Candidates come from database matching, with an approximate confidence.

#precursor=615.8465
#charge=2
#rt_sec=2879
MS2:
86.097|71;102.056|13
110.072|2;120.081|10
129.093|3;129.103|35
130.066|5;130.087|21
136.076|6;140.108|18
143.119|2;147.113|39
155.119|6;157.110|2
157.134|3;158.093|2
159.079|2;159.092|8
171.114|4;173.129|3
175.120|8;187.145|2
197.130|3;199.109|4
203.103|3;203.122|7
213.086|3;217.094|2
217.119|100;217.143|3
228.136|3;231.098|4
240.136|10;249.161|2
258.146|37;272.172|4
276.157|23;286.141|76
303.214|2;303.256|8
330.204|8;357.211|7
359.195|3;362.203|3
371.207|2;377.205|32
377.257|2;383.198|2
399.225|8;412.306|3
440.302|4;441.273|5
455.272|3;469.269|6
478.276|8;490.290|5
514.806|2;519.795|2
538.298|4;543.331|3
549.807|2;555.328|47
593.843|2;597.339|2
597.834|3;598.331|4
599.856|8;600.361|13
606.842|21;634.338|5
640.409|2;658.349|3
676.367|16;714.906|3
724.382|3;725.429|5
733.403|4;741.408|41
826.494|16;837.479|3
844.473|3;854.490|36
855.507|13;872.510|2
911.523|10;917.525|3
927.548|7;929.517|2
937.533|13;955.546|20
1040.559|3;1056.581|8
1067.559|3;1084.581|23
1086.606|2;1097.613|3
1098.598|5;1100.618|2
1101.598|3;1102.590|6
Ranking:
1. RK[Propionyl]VDWLTEK, probability 90%
Mods: propionylation on K2; Theoretical neutral mass: 1229.6768 Da; Error: +1.3 ppm; Explained intensity: 56%; Backbone bonds with an ion: 6 of 8; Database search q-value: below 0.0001; Residues the ladder does not order: R1-V3
Ions assigned:
m/z 86.10: imm. L/I
m/z 555.33: b4+
m/z 741.41: b5+
m/z 147.11: y1+
m/z 258.15: y2-H2O+
m/z 854.49: b6+
m/z 129.10: y1-H2O+
m/z 377.21: y3+
m/z 1084.58: b8+
m/z 276.16: y2+
m/z 606.84: precursor-H2O++
m/z 130.09: y1-NH3+
m/z 955.55: b7+
m/z 676.37: y5+
m/z 826.49: a6+
m/z 937.53: b7-H2O+
m/z 102.06: imm. E
m/z 1056.58: y8-H2O+
m/z 159.09: imm. W
m/z 478.28: b7++
m/z 399.23: int(K[Propionyl]VD)
m/z 927.55: a7+
m/z 469.27: b7-H2O++
m/z 490.29: y4+
m/z 231.10: int(TE)
m/z 538.30: b4-NH3+
m/z 440.30: b3+
m/z 362.20: b5-H2O++
m/z 203.10: int(TE-CO)
m/z 359.20: y3-H2O+
m/z 412.31: a3+
m/z 724.38: b5-NH3+
m/z 213.09: int(TE-H2O)
m/z 658.35: y5-H2O+
m/z 1067.56: b8-NH3+
m/z 371.21: b5++

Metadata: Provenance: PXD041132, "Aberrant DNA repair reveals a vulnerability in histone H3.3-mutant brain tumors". Origin (species): Homo sapiens. The study asks how pediatric glioma histone H3.3 mutations (K27M, G34R, G34V) affect histone modifications alongside aberrant DNA repair. U2OS cells expressing SNAP-tagged wild-type or mutant H3.3 were extracted, and histone bands were profiled for post-translational modifications by label-free LC-MS/MS, with solvent blanks included. Sample details: strain: U2OS; material: cells (histone gel bands from total extract). The peptides result from digestion with trypsin. For these measurements the instrument was Q Exactive HF and fragmentation was done by HCD.